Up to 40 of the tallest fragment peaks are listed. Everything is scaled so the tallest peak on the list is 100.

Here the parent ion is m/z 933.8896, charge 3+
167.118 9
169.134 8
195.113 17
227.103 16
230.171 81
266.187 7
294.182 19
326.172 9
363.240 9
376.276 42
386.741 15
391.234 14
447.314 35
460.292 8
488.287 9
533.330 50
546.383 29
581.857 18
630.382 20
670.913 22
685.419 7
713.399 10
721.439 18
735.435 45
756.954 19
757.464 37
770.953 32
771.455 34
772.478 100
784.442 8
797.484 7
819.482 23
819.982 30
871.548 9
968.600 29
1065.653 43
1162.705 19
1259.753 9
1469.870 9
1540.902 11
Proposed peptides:
1. [TMT6plex]-VVTK[Succinyl]PK[TMT6plex]EEAPPPPVPEVAK[TMT6plex] | 90%
Mods: a TMT 6/10/11-plex tag on the N-terminus, succinylation on K4, a TMT 6/10/11-plex tag on K6 and a TMT 6/10/11-plex tag on K19; Molecular formula: C121[13C]12H218N25[15N]3O36; Mass error: +2.4 ppm; Share of listed intensity explained: 91%; Backbone bonds with an ion: 12 of 18; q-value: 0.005; Observed mass: 2798.647 Da; Residues whose order the peaks leave open: V1-K4, P5-E7, P15-E16
Labelled peaks: internal PP-CO = 167.118, internal PP = 195.113, internal PE = 227.103, intact tag = 230.171, internal PPV = 294.182, internal K[Succinyl]P = 326.172, y1 = 376.276, y5 2+ = 386.741, internal PPPV = 391.234, y2 = 447.314, internal PPPPV = 488.287, y8 2+ = 533.330, y3 = 546.383, y9 2+ = 581.857, y10 2+ = 630.382, b7 2+ = 670.913, internal PK[TMT6plex]EE = 713.399, b8 2+ = 735.435, b4 = 757.464, b9 2+ = 770.953, b9 2+ iso1 = 771.455, y5 = 772.478, internal PK[TMT6plex]EEA = 784.442, b10 2+ = 819.482, b10 2+ iso1 = 819.982, y6 = 871.548, y7 = 968.600, y8 = 1065.653, y9 = 1162.705, y10 = 1259.753, b8 = 1469.870, b9 = 1540.902

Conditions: Species sampled: Mus musculus. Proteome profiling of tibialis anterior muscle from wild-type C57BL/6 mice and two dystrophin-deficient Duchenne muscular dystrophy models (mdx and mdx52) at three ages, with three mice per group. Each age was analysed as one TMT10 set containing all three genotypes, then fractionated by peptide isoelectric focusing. Experimental condition: strain: C57BL/6 background; material: tibialis anterior muscle; health: mixed: healthy and Duchenne muscular dystrophy models; multiplexed genotypes: wild type, mdx, mdx52 (3 mice each); fraction: IEF fraction 48. enzyme=trypsin. Fragmentation was carried out by HCD, with Q Exactive as the instrument.